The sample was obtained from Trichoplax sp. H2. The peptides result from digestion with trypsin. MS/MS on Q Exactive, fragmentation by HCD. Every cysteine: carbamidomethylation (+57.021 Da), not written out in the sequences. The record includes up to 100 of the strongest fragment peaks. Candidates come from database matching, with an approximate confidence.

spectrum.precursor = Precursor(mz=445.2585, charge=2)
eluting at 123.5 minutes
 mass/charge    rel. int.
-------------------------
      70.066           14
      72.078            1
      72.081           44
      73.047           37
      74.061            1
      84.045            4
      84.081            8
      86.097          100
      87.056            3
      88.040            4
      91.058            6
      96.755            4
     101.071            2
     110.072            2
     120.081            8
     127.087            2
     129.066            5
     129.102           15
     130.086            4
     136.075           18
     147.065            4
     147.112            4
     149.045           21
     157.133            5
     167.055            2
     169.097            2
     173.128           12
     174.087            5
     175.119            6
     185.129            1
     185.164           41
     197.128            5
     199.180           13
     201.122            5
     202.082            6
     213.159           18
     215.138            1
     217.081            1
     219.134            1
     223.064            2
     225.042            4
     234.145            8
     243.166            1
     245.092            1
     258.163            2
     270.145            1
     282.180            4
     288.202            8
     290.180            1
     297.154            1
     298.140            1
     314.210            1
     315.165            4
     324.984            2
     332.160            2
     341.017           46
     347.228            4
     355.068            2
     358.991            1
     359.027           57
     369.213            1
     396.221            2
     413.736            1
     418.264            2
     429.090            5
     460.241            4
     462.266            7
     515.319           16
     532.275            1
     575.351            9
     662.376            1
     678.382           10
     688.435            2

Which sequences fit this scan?
NSLLSSIR, strong

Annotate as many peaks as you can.
86.10 is immonium L/I; 87.06 is a1; 174.09 is a2; 175.12 is y1; 202.08 is b2; 288.20 is y2; 297.15 is b3-H2O; 298.14 is b3-NH3; 315.17 is b3; 462.27 is y4; 575.35 is y5; 688.44 is y6
Apparently also in the isolation window: VLYPALSK (2+, m/z 445.77): 147.11 is y1; 213.16 is b2; 234.15 is y2; 347.23 is y3; 418.26 is y4; 515.32 is y5; 678.38 is y6